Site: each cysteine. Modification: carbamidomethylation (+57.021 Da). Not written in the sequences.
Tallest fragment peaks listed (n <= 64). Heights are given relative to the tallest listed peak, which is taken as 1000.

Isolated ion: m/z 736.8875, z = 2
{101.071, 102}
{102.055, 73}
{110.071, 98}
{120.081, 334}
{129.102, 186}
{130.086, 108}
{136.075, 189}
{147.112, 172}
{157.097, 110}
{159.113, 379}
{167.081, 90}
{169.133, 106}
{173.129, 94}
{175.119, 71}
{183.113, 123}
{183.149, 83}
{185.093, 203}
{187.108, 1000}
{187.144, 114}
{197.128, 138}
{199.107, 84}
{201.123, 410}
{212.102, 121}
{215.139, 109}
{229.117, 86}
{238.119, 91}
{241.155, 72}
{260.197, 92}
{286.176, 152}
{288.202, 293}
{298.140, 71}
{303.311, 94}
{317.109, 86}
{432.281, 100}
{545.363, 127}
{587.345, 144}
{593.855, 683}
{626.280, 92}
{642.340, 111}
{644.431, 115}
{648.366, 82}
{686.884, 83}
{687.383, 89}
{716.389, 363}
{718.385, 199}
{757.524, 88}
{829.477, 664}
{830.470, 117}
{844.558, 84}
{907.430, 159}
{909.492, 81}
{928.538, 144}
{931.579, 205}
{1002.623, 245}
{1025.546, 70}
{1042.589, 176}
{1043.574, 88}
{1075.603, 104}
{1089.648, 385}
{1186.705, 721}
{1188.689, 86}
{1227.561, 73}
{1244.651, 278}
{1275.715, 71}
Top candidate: EVSDNVIEALDLR, firm
PTMs: none; Elemental formula: C62H105N17O24; Theoretical neutral mass: 1471.7518 Da; Mass error: +5.8 ppm; Intensity explained: 26%; Bonds covered: 8 of 12; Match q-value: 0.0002; Measured neutral mass: 1471.760 Da
Matched peaks: 829.48 [y7]; 201.12 [a2]; 716.39 [y6]; 288.20 [y2]; 1244.65 [y11]; 1042.59 [y9]; 587.35 [y5]; 928.54 [y8]; 626.28 [b6-H2O]; 317.11 [internal SDN]; 229.12 [b2]; 102.06 [a1]; 298.14 [b3-H2O]; 175.12 [y1]; 1025.55 [y9-NH3]

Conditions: Digestion protease: trypsin. The fragmentation method was HCD.